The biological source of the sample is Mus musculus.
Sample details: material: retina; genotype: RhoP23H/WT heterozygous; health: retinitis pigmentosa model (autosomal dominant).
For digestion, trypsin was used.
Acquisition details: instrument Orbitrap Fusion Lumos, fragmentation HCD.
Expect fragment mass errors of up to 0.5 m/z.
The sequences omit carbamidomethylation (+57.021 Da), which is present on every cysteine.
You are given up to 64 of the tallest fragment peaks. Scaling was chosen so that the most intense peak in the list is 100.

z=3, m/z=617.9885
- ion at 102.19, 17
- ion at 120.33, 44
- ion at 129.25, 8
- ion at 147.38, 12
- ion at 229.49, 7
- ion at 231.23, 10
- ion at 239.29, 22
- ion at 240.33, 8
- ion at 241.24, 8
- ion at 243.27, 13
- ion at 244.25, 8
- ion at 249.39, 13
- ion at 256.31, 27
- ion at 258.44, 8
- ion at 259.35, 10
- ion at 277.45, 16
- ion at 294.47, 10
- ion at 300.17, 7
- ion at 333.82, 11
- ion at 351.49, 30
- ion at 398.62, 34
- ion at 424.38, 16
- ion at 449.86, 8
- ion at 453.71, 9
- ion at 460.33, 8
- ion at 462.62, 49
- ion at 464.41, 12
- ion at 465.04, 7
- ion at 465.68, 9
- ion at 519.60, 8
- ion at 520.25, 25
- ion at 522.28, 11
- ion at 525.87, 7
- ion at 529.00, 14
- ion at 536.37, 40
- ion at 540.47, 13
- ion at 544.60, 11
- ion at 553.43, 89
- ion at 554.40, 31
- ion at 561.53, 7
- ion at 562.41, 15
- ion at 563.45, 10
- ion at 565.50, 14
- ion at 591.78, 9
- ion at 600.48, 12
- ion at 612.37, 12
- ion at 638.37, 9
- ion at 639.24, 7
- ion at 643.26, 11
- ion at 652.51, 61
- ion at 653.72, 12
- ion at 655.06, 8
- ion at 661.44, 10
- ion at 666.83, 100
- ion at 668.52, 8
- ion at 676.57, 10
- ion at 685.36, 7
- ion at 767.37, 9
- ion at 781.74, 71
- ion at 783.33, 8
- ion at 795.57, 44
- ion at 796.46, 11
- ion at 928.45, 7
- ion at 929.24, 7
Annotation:
- 147.38: y1+
- 351.49: y3+
- 464.41: y4+
- 565.50: y5+
- 652.51: y6+
- 465.04: y8++
- 256.31: b2+
- 424.38: b4+
- 553.43: b5+
- 277.45: b5++
- 333.82: b6++
- 795.57: b7+
- 398.62: b7++
- 462.62: b8++
- 536.37: b9++
- 239.29: b2-NH3+
- 612.37: prec-H2O+++
- 120.33: imm. F
- 554.40: b5+ isotope
- 796.46: b7+ isotope
Candidate peptides:
1) VRPAELEQ[Deamidated]FESTIGFK: 80%
2) VRPAELEQFESTIGFK picked at isotope +1: 10%
Measured neutral mass: 1850.944 Da